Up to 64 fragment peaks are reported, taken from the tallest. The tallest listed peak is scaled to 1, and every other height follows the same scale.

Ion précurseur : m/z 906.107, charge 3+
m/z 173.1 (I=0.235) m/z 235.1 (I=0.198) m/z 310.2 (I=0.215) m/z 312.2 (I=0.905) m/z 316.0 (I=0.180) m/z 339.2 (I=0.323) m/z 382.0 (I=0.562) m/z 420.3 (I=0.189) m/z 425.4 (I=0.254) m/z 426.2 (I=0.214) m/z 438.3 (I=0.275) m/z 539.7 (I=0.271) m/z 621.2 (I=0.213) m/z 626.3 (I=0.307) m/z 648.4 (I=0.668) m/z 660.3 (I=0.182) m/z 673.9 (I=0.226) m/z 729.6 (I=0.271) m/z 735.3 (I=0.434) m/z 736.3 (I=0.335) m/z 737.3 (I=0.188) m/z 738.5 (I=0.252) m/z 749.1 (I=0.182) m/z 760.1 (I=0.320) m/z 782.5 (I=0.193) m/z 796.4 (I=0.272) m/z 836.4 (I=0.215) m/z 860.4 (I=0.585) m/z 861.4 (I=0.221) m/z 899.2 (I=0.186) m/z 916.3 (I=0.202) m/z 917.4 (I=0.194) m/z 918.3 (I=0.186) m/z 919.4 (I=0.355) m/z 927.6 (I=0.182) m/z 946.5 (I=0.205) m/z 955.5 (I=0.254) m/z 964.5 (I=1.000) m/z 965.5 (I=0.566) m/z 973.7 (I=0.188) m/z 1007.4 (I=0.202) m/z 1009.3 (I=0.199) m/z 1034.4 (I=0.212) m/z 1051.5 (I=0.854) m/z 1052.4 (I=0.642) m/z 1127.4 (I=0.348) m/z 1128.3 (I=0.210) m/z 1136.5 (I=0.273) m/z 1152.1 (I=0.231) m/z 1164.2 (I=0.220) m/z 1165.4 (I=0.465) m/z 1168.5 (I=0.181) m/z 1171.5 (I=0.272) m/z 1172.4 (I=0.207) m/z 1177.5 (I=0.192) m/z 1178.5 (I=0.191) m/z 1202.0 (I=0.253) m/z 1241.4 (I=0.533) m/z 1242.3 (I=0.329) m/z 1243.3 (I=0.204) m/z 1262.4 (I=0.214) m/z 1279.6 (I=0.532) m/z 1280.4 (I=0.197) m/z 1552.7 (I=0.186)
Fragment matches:
310.2  y2 +YK
438.3  y3 +Q
648.4  y5 +PI
735.3  y6 +S
964.5  y9 +GTA
1051.5  y10 +S
1279.6  y12 +DI
738.5  y14(2+) +PV
1168.5  y22(2+)
235.1  b2 +AY
382.0  b3 +M[Oxidation]
626.3  b5 +PM[Oxidation]
1127.4  b10
1552.7  b14
946.5  y9-H2O
1034.4  y10-NH3
899.2  b8-H2O
1241.4  b11 or y23(2+)
965.5  y9 13C
1052.4  y10 13C
1128.3  b10 13C
1280.4  y12 13C
Possible sequences:
* AYM[Oxidation]PM[Oxidation]FGSPLNPVDISGTASPIQYK: 99%
Theoretical neutral mass: 2715.2924 Da; Intensity explained: 44%; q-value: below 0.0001; Stretches of unproven order: A1-Y2, P4-M5, F6-L10, P12-V13, G17-A19, P21-I22, Y24-K25

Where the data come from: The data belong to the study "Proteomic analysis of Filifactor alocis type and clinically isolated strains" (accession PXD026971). The biological source of the sample is Filifactor alocis. Plate-grown cells (FAA, anaerobic, 3 days) suspended in PBS, digested with PreOmics iST kit; nano-LC C18 (EASY-Spray) 110 min gradient, Orbitrap Fusion DDA, HCD ion trap MS/MS; pooled reference sample for Progenesis label-free quantification. Sample conditions: material: cells; medium: fastidious anaerobe agar; time: 3 days; extract: tryptic digest (PreOmics iST). The sample was digested using trypsin. Tandem mass spectra were obtained on Orbitrap Fusion by means of HCD fragmentation. Expect fragment mass errors of up to 0.5 m/z.